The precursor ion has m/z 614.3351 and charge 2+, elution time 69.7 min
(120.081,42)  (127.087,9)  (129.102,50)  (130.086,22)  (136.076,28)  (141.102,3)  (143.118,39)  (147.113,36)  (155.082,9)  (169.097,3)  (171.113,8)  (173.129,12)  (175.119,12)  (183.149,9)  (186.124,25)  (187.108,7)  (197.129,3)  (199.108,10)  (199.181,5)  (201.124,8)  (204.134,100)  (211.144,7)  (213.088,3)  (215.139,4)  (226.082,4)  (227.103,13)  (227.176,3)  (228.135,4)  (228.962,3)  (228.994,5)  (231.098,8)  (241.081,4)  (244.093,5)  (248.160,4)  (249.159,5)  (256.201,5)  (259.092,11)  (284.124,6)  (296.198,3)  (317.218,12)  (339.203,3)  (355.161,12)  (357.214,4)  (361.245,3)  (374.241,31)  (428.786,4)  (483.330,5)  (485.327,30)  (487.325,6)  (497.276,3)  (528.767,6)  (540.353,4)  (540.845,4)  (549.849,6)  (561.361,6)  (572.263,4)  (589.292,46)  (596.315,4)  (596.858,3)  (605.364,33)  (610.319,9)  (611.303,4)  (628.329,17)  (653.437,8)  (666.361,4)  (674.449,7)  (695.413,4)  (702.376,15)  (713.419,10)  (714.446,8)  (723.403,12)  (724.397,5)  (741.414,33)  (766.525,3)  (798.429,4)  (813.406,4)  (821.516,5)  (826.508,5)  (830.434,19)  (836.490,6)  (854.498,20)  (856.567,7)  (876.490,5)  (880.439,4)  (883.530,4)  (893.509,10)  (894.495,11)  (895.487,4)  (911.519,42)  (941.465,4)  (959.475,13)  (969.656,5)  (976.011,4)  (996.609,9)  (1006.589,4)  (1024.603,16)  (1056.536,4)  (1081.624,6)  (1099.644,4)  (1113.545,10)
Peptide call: ENYFLSILTK [0.90]
Modified residues: none
Elemental formula: C58H90N12O17
Calculated monoisotopic mass: 1226.6547 Da
Share of listed intensity explained: 19%
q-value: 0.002
Neutral mass: 1226.656 Da
Identified fragments: Imm-F (120.081), y1-H2O+ (129.102), y1-NH3+ (130.086), Imm-Y (136.076), y1+ (147.113), b2-H2O+ (226.082), b2+ (244.093), y2+ (248.160), y3+ (361.245), y5+ (561.361), y6+ (674.449), y7+ (821.516)

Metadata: Experimental condition: organism: Metallosphaera javensis; material: whole cells; treatment: none (host monoculture). Digestion enzyme: trypsin. The spectra come from Orbitrap Exploris 480, and fragmentation was by HCD.